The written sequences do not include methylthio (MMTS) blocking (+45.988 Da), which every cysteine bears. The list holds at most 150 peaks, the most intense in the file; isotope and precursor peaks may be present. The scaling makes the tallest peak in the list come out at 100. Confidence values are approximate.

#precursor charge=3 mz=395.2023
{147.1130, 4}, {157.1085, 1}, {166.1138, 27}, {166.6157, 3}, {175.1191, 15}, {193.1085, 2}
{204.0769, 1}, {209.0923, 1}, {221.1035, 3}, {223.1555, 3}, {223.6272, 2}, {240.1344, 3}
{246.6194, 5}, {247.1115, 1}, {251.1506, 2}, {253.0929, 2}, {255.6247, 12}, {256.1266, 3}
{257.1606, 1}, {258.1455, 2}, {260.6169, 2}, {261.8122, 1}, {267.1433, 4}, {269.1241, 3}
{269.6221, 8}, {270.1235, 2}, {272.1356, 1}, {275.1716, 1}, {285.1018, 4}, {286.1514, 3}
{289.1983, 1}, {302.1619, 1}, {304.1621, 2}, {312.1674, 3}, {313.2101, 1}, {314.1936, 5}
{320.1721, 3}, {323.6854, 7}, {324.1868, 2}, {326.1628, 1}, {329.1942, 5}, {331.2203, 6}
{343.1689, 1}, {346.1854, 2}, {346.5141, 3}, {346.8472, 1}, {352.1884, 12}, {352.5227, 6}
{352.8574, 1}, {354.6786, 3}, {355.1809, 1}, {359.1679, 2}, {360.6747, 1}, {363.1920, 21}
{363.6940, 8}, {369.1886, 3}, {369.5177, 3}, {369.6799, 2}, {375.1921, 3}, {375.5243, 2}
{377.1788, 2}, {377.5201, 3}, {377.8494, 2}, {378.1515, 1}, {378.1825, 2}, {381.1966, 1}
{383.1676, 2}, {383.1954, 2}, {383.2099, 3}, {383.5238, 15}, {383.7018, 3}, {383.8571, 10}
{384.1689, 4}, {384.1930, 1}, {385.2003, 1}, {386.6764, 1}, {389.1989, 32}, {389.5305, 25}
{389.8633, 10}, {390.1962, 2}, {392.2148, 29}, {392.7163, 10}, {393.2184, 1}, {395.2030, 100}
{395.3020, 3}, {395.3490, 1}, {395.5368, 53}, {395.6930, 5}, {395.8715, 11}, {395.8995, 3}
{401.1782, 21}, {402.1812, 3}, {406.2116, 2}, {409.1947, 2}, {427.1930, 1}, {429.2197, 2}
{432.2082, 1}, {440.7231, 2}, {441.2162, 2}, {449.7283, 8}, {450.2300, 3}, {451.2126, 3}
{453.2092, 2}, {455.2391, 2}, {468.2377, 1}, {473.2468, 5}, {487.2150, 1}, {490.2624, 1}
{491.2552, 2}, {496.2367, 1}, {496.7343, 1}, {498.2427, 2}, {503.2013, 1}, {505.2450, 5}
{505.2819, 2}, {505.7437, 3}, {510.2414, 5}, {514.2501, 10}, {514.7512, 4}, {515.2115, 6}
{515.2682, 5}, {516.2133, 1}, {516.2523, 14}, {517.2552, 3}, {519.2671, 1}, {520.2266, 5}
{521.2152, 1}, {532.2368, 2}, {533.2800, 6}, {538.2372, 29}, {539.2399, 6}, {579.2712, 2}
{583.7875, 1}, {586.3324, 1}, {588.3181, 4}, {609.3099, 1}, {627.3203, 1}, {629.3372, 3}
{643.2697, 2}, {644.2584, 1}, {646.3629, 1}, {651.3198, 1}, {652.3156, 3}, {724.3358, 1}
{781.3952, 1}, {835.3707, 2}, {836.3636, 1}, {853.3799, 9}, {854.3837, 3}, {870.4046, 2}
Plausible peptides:
1. ERDHISDRR (confidence 99%)
Precursor error: -0.3 ppm
Matched intensity: 70%
Bonds covered: 8 of 8
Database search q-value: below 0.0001
Protein: Splicing regulatory glutamine/lysine-rich protein 1 (Srek1, Q8BZX4)
Residues: 407-415
Taxon: Mus musculus
Measured neutral mass: 1182.585 Da
Residues whose order the peaks leave open: none
Marked peaks: precursor^3+ = 395.2030, precursor^3+ isotope = 395.5368, precursor-H2O^3+ = 389.1989, b4 = 538.2372, y6^2+ = 392.2148, y2^2+ = 166.1138, precursor-H2O^3+ isotope = 389.5305, b3 = 401.1782, y1 = 175.1191, y4-NH3 = 516.2523, y8^3+ = 352.1884, precursor^3+ 2nd isotope = 395.8715, precursor-H2O^3+ 2nd isotope = 389.8633, y6^2+ isotope = 392.7163, b7 = 853.3799, y7^2+ = 449.7283, b4^2+ = 269.6221, y5^2+ = 323.6854, b4 isotope = 539.2399, y8^3+ isotope = 352.5227, y2 = 331.2203, y4 = 533.2800, y4-H2O = 515.2682, b4-H2O = 520.2266, b8^2+ = 505.2450, y2-NH3 = 314.1936, a4 = 510.2414, y4^2+ = 267.1433, b2-NH3 = 269.1241, b7 isotope = 854.3837, b3 isotope = 402.1812, y2^2+ isotope = 166.6157, y5-NH3 = 629.3372, y6-NH3^2+ = 383.7018, y7^2+ isotope = 450.2300, y6-H2O^2+ = 383.2099, internal HI-CO = 223.1555, b8^2+ isotope = 505.7437, y4-NH3 isotope = 517.2552, b2 = 286.1514, y7-H2O^2+ = 440.7231, y7-NH3^2+ = 441.2162, y5^2+ isotope = 324.1868, internal DHIS = 453.2092, b4^2+ isotope = 270.1235, b7-H2O = 835.3707, internal HI = 251.1506, b4-H2O^2+ = 260.6169, y3-NH3 = 429.2197, b3-H2O = 383.1676, precursor-H2O^3+ 3rd isotope = 390.1962, y3^2+ = 223.6272, internal RDH = 409.1947, internal SDR = 359.1679, b6^2+ = 369.6799, internal DH = 253.0929, b7^2+ = 427.1930, b4-NH3 = 521.2152, y6^3+ = 261.8122, b5^2+ = 326.1628, b6-H2O^2+ = 360.6747, internal RD = 272.1356, y8^3+ 2nd isotope = 352.8574, b8-NH3^2+ = 496.7343, y1-H2O = 157.1085, y6^2+ 2nd isotope = 393.2184, b5 = 651.3198, b8-H2O^2+ = 496.2367, y5 = 646.3629, y8-NH3^2+ = 519.2671, y2-H2O = 313.2101

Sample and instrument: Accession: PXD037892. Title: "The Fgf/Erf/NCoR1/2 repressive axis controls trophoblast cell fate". Origin (species): Mus musculus. Sample details: strain: TSGFP trophoblast stem cell line; material: trophoblast stem cells; genotype: Tbl1x-3xFlag overexpression; treatment: PD0325901; dose: 3 µM; extract: anti-FLAG co-immunoprecipitation of nuclear extract, on-bead digest; method: Orbitrap Fusion Lumos. Cleaved with trypsin. MS2 fragmentation method: HCD.